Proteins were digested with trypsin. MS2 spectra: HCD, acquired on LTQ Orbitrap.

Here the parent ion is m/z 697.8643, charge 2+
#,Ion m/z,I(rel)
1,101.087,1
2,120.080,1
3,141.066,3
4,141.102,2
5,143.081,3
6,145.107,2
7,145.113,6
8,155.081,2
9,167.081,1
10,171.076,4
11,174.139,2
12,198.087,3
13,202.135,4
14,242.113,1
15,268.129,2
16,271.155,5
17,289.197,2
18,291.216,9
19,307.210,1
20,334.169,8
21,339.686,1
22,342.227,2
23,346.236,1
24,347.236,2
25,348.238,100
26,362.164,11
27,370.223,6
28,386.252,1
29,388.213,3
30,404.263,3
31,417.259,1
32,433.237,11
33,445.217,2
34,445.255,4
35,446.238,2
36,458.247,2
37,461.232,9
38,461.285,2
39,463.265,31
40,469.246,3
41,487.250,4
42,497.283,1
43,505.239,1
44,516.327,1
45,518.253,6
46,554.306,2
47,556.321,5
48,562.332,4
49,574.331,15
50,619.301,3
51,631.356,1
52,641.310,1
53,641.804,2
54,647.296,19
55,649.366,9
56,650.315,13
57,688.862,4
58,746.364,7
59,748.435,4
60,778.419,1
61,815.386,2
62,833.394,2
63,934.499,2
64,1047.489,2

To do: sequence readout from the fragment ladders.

Precursor record: m/z 697.8643 | charge 2+ | neutral mass 1393.714 Da.

y ladder as read from the C-terminus, with water plus a proton (19.018) as the base:
y1 291.216: +272.198 = K(+144.10)
y2 348.238: +57.022 = G
y3 463.265: +115.027 = a gap consistent with D
y4 562.332: +99.067 = V
y5 649.366: +87.034 = S
y6 748.435: +99.069 = V
y(n) 934.499: +186.064 = possibly W, or A + D, or E + G (order not shown)
The whole peptide (MH+) lies 460.22 above the last y ion, matching possibly C(+57.02) + R, after taking off the terminal +144.10 (order not shown)

b ladder (N-terminus first), start = proton (1.007):
b2 362.164: +361.157 = possibly C(+57.02) + G, after taking off the terminal +144.10 (order not shown)
b3 461.232: +99.068 = V
b4 518.253: +57.021 = G
b5 647.296: +129.043 = E
b6 746.364: +99.068 = V
b7 833.394: +87.030 = S
b9 1047.489: +214.095 = possibly D + V (order not shown)
From the final b ion to the full peptide (MH+, water subtracted): 329.22 = possibly G + K(+144.10) (order not shown)

Together the steps give [361.157 Da]VGEVSV[115.027 Da]GK(itraq4), with each open stretch written as its mass.

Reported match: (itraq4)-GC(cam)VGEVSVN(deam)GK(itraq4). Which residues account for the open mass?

Gap 361.157 -> (itraq4)-GC(cam) (361.154)
Gap 115.027 -> N(deam) (115.027)
Whole peptide: calculated 1393.712 Da, measured 1393.714.

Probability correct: 99%
Fragment ions: 174.139 -> a1, 291.216 -> y1, 334.169 -> a2, 348.238 -> y2, 362.164 -> b2, 433.237 -> a3, 445.255 -> y3-H2O, 446.238 -> y3-NH3, 461.232 -> b3, 463.265 -> y3, 518.253 -> b4, 562.332 -> y4, 619.301 -> a5, 631.356 -> y5-H2O, 647.296 -> b5, 649.366 -> y5, 688.862 -> p-H2O(2+), 746.364 -> b6, 748.435 -> y6, 815.386 -> b7-H2O, 833.394 -> b7, 934.499 -> y8, 1047.489 -> b9